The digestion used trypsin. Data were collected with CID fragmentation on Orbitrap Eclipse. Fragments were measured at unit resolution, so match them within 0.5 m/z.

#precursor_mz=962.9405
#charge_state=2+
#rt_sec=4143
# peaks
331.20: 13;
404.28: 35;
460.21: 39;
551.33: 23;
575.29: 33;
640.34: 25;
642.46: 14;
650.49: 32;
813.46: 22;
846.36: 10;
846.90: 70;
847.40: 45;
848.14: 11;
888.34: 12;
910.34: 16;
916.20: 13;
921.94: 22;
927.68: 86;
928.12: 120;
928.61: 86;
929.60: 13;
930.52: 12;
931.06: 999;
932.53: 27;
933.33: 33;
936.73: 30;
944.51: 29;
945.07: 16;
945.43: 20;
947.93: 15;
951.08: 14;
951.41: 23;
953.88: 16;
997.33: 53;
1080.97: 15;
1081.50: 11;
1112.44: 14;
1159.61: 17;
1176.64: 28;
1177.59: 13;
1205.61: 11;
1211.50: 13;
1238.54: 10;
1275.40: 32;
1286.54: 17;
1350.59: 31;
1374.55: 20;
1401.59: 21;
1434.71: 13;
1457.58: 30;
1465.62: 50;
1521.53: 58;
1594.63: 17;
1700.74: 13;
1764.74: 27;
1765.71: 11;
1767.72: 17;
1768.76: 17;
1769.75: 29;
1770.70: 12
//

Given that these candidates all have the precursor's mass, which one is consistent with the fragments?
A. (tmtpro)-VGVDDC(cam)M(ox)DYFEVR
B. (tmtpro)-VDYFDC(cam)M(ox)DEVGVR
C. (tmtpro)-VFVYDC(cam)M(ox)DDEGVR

Chosen: C ((tmtpro)-VFVYDC(cam)M(ox)DDEGVR).

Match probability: 0.99
Labelled peaks:
mz,ion
331.20,y3
460.21,y4
575.29,y5
997.33,y8
1275.40,y10
1521.53,y12
404.28,b1
551.33,b2
650.49,b3
813.46,b4
1350.59,b8
1465.62,b9
1594.63,b10